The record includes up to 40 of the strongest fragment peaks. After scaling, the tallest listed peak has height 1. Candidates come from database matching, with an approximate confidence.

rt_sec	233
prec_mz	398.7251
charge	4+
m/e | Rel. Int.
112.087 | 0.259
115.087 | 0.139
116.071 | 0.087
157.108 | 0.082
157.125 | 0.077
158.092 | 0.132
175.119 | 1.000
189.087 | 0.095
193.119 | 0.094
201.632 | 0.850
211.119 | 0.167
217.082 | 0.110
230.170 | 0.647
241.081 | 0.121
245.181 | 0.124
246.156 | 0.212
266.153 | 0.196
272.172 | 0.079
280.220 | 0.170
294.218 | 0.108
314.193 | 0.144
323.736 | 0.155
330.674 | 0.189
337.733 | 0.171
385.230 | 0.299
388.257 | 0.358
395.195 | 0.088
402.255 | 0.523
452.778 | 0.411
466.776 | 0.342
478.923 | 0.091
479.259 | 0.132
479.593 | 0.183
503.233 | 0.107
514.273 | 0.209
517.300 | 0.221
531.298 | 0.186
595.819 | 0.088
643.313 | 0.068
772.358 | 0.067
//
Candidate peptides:
  (+229.16)-K(+229.16)SEEEEARR (almost certain, 99%)
Modifications: a TMT 6/10/11-plex tag on the N-terminus and a TMT 6/10/11-plex tag on K1
Formula: C60[13C]8H116N18[15N]2O23
Mass error: -1.2 ppm
Matched intensity: 69%
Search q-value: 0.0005
Protein: Cupin type-1 domain-containing protein (KIW84_024656, A0A9D5BCZ9)
Position in protein: 478-486
Taxon: Pisum sativum
What each peak is:
* 112.087 = R-NH3 immonium
* 157.108 = y1-H2O
* 158.092 = y1-NH3
* 175.119 = y1
* 189.087 = SE-CO internal
* 193.119 = y3-NH3²⁺
* 201.632 = y3²⁺
* 217.082 = SE internal
* 230.170 = cleaved tag
* 266.153 = y4²⁺
* 294.218 = b1²⁺
* 314.193 = y2-NH3
* 330.674 = y5²⁺
* 337.733 = b2²⁺
* 385.230 = y3-NH3
* 395.195 = y6²⁺
* 402.255 = y3
* 466.776 = b4²⁺
* 503.233 = y8²⁺
* 514.273 = y4-NH3
* 531.298 = y4
* 595.819 = b6²⁺
* 643.313 = y5-NH3
* 772.358 = y6-NH3

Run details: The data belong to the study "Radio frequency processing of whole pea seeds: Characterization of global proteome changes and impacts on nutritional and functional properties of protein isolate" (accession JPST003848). The sample material stems from Lathyrus oleraceus subsp. oleraceus. Conditions of this sample: material: seed protein isolate. Peptides were produced with trypsin as the protease. MS/MS on Q Exactive, fragmentation by HCD.